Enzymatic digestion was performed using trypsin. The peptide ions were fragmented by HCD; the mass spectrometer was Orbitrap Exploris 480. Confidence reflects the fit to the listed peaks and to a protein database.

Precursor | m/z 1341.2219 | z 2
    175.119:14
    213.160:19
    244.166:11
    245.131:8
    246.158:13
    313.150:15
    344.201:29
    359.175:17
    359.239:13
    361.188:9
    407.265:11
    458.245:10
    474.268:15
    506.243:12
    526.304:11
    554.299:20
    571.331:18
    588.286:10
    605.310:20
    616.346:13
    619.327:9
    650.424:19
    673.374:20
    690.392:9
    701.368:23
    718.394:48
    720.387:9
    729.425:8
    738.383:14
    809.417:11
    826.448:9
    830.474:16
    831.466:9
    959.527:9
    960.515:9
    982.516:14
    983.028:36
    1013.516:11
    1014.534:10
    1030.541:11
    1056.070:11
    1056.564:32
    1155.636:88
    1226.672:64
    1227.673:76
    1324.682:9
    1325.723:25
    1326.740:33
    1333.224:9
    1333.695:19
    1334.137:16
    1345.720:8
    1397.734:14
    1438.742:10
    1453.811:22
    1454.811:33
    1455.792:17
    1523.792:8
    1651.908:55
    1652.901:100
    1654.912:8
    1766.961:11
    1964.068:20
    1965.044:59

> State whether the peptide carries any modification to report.
No reportable modification.

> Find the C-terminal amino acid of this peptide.
R (arginine).

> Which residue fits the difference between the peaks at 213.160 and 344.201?
The match is methionine (M): gap 131.041, residue mass 131.040.

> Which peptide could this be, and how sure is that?
VLMLNFPTNPTGAVAPVETLQEIAR (prob. 99%)

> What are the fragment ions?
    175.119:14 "y1"
    213.160:19 "b2"
    244.166:11 "none"
    245.131:8 "LM internal"
    246.158:13 "y2"
    313.150:15 "PTN internal"
    344.201:29 "b3"
    359.175:17 "MLN internal"
    359.239:13 "y3"
    361.188:9 "none"
    407.265:11 "none"
    458.245:10 "none"
    474.268:15 "none"
    506.243:12 "MLNF internal"
    526.304:11 "none"
    554.299:20 "b5-NH3"
    571.331:18 "b5"
    588.286:10 "none"
    605.310:20 "none"
    616.346:13 "y5"
    619.327:9 "none"
    650.424:19 "none"
    673.374:20 "none"
    690.392:9 "y13-NH3++"
    701.368:23 "b6-NH3"
    718.394:48 "b6"
    720.387:9 "none"
    729.425:8 "y6"
    738.383:14 "none"
    809.417:11 "none"
    826.448:9 "y16++"
    830.474:16 "y7"
    831.466:9 "none"
    959.527:9 "y8"
    960.515:9 "none"
    982.516:14 "y19++"
    983.028:36 "none"
    1013.516:11 "b9-NH3"
    1014.534:10 "none"
    1030.541:11 "b9"
    1056.070:11 "y20++"
    1056.564:32 "none"
    1155.636:88 "y10"
    1226.672:64 "y11"
    1227.673:76 "y11 iso1"
    1324.682:9 "none"
    1325.723:25 "y12"
    1326.740:33 "none"
    1333.224:9 "none"
    1333.695:19 "none"
    1334.137:16 "none"
    1345.720:8 "none"
    1397.734:14 "none"
    1438.742:10 "b14-NH3"
    1453.811:22 "y14"
    1454.811:33 "y14 iso1"
    1455.792:17 "b14"
    1523.792:8 "none"
    1651.908:55 "y16"
    1652.901:100 "y16 iso1"
    1654.912:8 "none"
    1766.961:11 "none"
    1964.068:20 "y19"
    1965.044:59 "none"

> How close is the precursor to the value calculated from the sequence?
m/z calculated: 1341.2202. Resulting error: +1.3 ppm.